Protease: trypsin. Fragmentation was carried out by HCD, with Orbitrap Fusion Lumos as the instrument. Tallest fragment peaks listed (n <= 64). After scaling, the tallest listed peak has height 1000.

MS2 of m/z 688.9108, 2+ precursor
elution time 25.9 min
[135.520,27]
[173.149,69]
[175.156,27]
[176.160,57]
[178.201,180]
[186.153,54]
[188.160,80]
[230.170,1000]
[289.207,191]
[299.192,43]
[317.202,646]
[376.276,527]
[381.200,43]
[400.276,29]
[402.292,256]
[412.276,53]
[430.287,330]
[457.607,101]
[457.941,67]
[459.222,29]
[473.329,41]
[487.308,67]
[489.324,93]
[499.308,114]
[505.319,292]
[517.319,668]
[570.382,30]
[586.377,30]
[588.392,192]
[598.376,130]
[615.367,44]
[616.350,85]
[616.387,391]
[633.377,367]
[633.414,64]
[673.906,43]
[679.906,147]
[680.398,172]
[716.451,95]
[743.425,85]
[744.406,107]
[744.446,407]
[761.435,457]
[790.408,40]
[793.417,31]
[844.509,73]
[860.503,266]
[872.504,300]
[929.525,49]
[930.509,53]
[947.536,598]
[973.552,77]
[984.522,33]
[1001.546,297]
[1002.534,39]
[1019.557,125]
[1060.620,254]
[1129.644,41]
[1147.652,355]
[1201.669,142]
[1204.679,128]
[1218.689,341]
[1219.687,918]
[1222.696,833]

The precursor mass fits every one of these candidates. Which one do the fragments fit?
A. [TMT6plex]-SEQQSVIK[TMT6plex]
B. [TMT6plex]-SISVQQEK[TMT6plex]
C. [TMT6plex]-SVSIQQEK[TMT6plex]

B, peptide [TMT6plex]-SISVQQEK[TMT6plex]. Match counts for b and y ions: 4 for A, 14 for B and 10 for C.

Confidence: very strong, 99%
Annotated peaks: whole tag (230.17), b(3)+ (517.32), b(1)+ (317.20), y(6)+ (947.54), y(1)+ (376.28), y(4)+ (761.44), b(5)+ (744.45), b(4)+ (616.39), y(3)+ (633.38), b(2)+ (430.29), b(6)+ (872.50), b(7)+ (1001.55), y(2)+ (505.32), y(5)+ (860.50), a(2)+ (402.29), y(7)+ (1060.62), a(4)+ (588.39), a(1)+ (289.21), prec-NH3++ (680.40), prec-H2O++ (679.91), b(4)-H2O+ (598.38), b(3)-H2O+ (499.31), y(4)-NH3+ (744.41), a(5)+ (716.45), a(3)+ (489.32), y(3)-NH3+ (616.35), y(4)-H2O+ (743.43), a(7)+ (973.55), a(6)+ (844.51), y(2)-H2O+ (487.31), y(6)-NH3+ (930.51), b(2)-H2O+ (412.28), y(6)-H2O+ (929.53), y(3)-H2O+ (615.37), b(7)-NH3+ (984.52)